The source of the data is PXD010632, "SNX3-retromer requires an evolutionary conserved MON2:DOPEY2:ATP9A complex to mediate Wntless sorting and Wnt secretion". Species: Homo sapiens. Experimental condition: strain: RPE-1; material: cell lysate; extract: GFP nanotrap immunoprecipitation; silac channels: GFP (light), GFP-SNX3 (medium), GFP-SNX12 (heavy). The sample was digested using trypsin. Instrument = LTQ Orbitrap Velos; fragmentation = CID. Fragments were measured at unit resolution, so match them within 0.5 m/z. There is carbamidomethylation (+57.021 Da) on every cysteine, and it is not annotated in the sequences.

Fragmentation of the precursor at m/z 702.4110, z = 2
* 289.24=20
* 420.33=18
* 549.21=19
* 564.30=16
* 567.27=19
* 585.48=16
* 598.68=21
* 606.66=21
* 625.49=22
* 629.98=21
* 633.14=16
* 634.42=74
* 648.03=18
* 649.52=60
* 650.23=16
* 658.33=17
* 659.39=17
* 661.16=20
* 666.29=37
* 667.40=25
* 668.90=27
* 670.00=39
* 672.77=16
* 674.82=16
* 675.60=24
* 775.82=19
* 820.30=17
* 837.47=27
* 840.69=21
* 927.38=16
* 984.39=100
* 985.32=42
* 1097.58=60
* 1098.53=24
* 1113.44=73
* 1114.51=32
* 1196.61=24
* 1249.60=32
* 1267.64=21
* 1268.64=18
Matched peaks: y5 at 564.30 | y7 +CL at 837.47 | y8 +F at 984.39 | y9 +I at 1097.58 | y10 +V at 1196.61 | y11 +A at 1267.64 | y11(2+) at 634.42 | b4 at 420.33 | b5 +F at 567.27 | b8 +CLS at 927.38 | b10 +AD at 1113.44 | b11 +K[+8.0142] at 1249.60 | y6-18 at 659.39 | y7-17 at 820.30 | b3-18 at 289.24 | b5-18 or y9(2+) at 549.21 | b11(2+) or y11-18(2+) at 625.49 | y8 13C at 985.32 | y9 13C at 1098.53 | b10 13C at 1114.51 | y11 13C at 1268.64
Assignment: K[+8.0142]AVIFCLSADK[+8.0142]K[+8.0142] [99%]
PTMs: a heavy SILAC label on K1, a heavy SILAC label on K11 and a heavy SILAC label on K12 | Chemical formula: C44[13C]18H106N10[15N]6O17S | Error: +0.4 ppm | Share of listed intensity explained: 61% | Cleavages seen: 9 of 11 | Source protein: Destrin (DSTN, P60981) | Position in protein: 34-45 | Organism: Homo sapiens | Observed mass: 1402.807 Da | Stretches of unproven order: C6-L7, A9-D10